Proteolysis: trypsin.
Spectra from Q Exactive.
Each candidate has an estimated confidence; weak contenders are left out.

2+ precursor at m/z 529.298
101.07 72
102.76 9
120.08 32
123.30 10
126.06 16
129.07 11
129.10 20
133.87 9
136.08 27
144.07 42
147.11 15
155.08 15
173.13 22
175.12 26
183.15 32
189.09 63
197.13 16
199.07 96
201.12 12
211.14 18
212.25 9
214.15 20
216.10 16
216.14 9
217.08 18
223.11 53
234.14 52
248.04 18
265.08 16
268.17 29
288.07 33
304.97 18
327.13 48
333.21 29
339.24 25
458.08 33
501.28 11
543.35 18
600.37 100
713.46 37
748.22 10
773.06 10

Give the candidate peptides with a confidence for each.
DTQIGPLVSK, near certain

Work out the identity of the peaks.
101.07 -> immonium Q, 129.10 -> y1-H2O, 147.11 -> y1, 155.08 -> internal GP, 183.15 -> internal PL-CO, 189.09 -> a2, 199.07 -> b2-H2O, 211.14 -> internal PL, 216.14 -> y2-H2O, 217.08 -> b2, 234.14 -> y2, 268.17 -> internal IGP, 327.13 -> b3-H2O, 333.21 -> y3, 543.35 -> y5, 600.37 -> y6, 713.46 -> y7